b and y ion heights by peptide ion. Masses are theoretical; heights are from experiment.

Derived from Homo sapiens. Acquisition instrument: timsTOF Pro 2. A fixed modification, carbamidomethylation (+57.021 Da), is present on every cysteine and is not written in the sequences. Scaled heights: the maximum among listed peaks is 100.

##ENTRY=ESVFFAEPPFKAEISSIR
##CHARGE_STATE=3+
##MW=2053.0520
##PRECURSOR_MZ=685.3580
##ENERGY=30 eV
Peak m/z              Relative intensity    label
=================================================================
316.150               55                    b3
462.267               30                    y4
463.219               20                    b4
525.801               38                    y9^2+
574.327               25                    y10^2+
622.854               100                   y11^2+
681.324               62                    b6
687.375               42                    y12^2+
704.394               33                    y6
722.893               80                    y13^2+
775.431               9                     y7
796.428               68                    y14^2+
796.903               38                    b14^2+
869.962               23                    y15^2+
903.526               29                    y8
919.496               17                    y16^2+
1147.647              42                    y10
1244.700              26                    y11

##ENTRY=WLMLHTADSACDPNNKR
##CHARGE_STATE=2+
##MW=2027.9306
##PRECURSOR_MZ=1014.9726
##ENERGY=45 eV
Peak m/z              Relative intensity    label
=================================================================
300.171               71                    b2
303.214               13                    y2
431.211               60                    b3
544.295               33                    b4
628.353               51                    y5
681.354               37                    b5
743.379               13                    y6
782.402               28                    b6
853.439               100                   b7
968.466               44                    b8
974.447               68                    y8
1061.479              27                    y9
1247.543              13                    y11
1401.593              27                    b12
1485.650              60                    y13

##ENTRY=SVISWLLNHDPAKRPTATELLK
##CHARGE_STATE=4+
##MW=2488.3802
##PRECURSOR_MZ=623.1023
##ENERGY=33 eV
Peak m/z              Relative intensity    label
=================================================================
373.281               31                    y3
387.224               56                    b4
502.324               15                    y4
578.856               88                    y10^2+
603.371               15                    y5
662.901               100                   y12^2+
720.414               79                    y13^2+
775.456               51                    y7
845.965               79                    y15^2+
902.507               41                    y16^2+
959.049               29                    y17^2+
1095.605              32                    y19^2+
1324.795              15                    y12

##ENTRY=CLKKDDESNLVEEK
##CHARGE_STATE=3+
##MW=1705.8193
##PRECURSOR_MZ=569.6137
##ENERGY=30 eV
Peak m/z              Relative intensity    label
=================================================================
274.122               46                    b2
276.155               49                    y2
380.687               82                    b6^2+
402.217               24                    b3
405.198               100                   y3
488.724               70                    b8^2+
504.266               54                    y4
530.312               35                    b4
545.745               64                    b9^2+
602.287               12                    b10^2+
617.350               42                    y5
645.339               51                    b5
651.822               57                    b11^2+
717.360               69                    y12^2+
731.393               51                    y6
818.425               38                    y7
1062.495              22                    y9
1203.567              21                    b10

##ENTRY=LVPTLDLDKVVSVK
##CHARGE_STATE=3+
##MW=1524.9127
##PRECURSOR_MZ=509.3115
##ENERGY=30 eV
Peak m/z              Relative intensity    label
=================================================================
333.213               42                    y3
444.282               38                    y8^2+
531.350               73                    y5
558.337               88                    y10^2+
608.861               98                    y11^2+
639.371               45                    b6
659.445               100                   y6
774.472               55                    y7
867.482               77                    b8
887.556               87                    y8
1002.583              78                    y9
1115.667              65                    y10

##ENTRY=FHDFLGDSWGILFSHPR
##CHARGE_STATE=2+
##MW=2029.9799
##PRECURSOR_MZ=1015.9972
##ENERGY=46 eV
Peak m/z              Relative intensity    label
=================================================================
272.172               23                    y2
285.135               52                    b2
400.162               76                    b3
409.231               100                   y3
496.263               63                    y4
547.230               78                    b4
643.331               53                    y5
660.314               47                    b5
717.336               30                    b6
756.415               20                    y6
832.362               53                    b7
869.499               91                    y7
919.394               45                    b8
926.521               33                    y8
1105.474              9                     b9
1112.600              10                    y9
1162.495              13                    b10
1199.632              41                    y10
1275.579              14                    b11
1314.659              10                    y11
1371.680              10                    y12
1388.663              9                     b12
1484.765              9                     y13
1631.833              35                    y14

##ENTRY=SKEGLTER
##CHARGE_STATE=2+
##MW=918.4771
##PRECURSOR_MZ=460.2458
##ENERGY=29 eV
Peak m/z              Relative intensity    label
=================================================================
216.134               16                    b2
304.162               20                    y2
345.177               13                    b3
405.209               17                    y3
518.293               26                    y4
575.315               79                    y5
704.357               100                   y6
745.373               4                     b7

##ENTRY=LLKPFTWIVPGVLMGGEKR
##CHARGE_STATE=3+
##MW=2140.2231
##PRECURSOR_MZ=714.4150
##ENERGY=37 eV
Peak m/z              Relative intensity    label
=================================================================
303.214               43                    y2
443.763               100                   b7^2+
452.323               44                    b4
489.278               12                    y4
500.305               59                    b8^2+
522.287               97                    y10^2+
546.299               27                    y5
571.821               10                    y11^2+
598.366               24                    b10^2+
599.392               38                    b5
628.363               27                    y12^2+
677.340               43                    y6
700.439               26                    b6
790.424               53                    y7
855.494               24                    b16^2+
886.519               43                    b7
889.492               37                    y8
893.987               38                    y16^2+
946.514               35                    y9
999.603               49                    b8
1043.567              26                    y10
1098.671              21                    b9
1142.635              29                    y11
1252.745              20                    b11
1255.719              10                    y12

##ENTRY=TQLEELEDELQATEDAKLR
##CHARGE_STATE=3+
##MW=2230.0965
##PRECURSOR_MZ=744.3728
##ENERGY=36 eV
Peak m/z              Relative intensity    label
=================================================================
343.198               53                    b3
487.335               39                    y4
602.362               19                    y5
694.854               53                    y12^2+
759.376               100                   y13^2+
880.439               20                    y15^2+
903.489               32                    y8
944.960               30                    y16^2+
1031.548              84                    y9

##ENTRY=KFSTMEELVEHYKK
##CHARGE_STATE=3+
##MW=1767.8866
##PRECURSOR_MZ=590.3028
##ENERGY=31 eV
Peak m/z              Relative intensity    label
=================================================================
275.208               42                    y2
288.169               37                    y4^2+
438.271               51                    y3
458.766               56                    y7^2+
464.250               18                    b4
523.287               65                    y8^2+
533.268               53                    b9^2+
575.330               41                    y4
587.809               19                    y9^2+
595.291               36                    b5
653.329               72                    y10^2+
666.319               57                    b11^2+
703.853               10                    y11^2+
704.373               67                    y5
724.333               87                    b6
747.369               100                   y12^2+
747.850               45                    b12^2+
803.441               37                    y6
811.898               20                    b13^2+
820.903               54                    y13^2+
853.376               62                    b7
916.525               53                    y7
966.460               20                    b8
1045.568              71                    y8
1174.610              18                    y9
1194.571              46                    b10

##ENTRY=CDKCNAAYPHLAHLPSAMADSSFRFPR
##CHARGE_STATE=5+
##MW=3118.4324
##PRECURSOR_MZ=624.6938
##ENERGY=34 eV
Peak m/z              Relative intensity    label
=================================================================
375.139               43                    b6^2+
405.224               9                     y6^2+
419.240               25                    y3
448.741               100                   y7^2+
492.189               37                    b8^2+
506.254               57                    y8^2+
607.293               43                    y10^2+
609.245               53                    b10^2+
642.811               76                    y11^2+
665.787               34                    b11^2+
678.233               34                    b5
686.327               42                    y12^2+
734.854               39                    y13^2+
749.271               55                    b6
791.396               10                    y14^2+
809.442               62                    y6
895.444               76                    y16^2+
983.371               26                    b8
1217.483              10                    b10

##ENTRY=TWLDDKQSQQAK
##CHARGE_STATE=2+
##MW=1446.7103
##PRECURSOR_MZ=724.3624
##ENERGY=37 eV
Peak m/z              Relative intensity    label
=================================================================
288.134               71                    b2
346.208               81                    y3
401.218               30                    b3
474.267               80                    y4
516.245               65                    b4
561.299               30                    y5
631.272               34                    b5
689.358               100                   y6
817.453               32                    y7
932.480               46                    y8
1047.506              70                    y9
1160.591              85                    y10
1230.575              50                    b10